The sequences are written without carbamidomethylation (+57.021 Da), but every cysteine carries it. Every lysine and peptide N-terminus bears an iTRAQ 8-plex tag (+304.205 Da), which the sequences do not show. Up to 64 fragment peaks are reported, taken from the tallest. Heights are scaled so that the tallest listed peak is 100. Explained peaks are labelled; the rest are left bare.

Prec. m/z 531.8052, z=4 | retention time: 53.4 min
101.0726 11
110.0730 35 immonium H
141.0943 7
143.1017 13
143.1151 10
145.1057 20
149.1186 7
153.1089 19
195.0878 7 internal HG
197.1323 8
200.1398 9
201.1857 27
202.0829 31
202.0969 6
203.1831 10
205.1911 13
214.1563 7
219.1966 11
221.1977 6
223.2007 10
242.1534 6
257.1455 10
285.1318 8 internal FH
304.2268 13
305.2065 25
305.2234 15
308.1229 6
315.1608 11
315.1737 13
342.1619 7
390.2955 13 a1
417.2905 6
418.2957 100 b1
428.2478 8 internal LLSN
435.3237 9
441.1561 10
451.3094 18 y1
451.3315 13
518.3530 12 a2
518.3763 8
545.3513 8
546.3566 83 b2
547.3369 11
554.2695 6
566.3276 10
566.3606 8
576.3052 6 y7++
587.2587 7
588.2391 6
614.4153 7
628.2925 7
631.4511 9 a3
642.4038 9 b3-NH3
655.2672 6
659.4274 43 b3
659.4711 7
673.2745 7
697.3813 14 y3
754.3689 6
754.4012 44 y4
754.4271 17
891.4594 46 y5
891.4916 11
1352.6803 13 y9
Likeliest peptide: LQLLSNLFHGMDK [high, 99%]
PTMs: only the fixed ones
Calculated mass: 2123.2023 Da
Mass error: -5.0 ppm
Explained intensity: 48%
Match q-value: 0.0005
Protein match: Eukaryotic translation initiation factor 3 subunit M (EIF3M, A0ABI7XKE9)
Precursor neutral mass: 2123.192 Da
Order not shown by the fragments: S5-N6, L7-F8, M11-D12

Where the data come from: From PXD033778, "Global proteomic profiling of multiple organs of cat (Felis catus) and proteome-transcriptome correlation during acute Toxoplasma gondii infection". Sample source (organism): Felis catus. The enzyme used for digestion was trypsin. The instrument was TripleTOF 5600.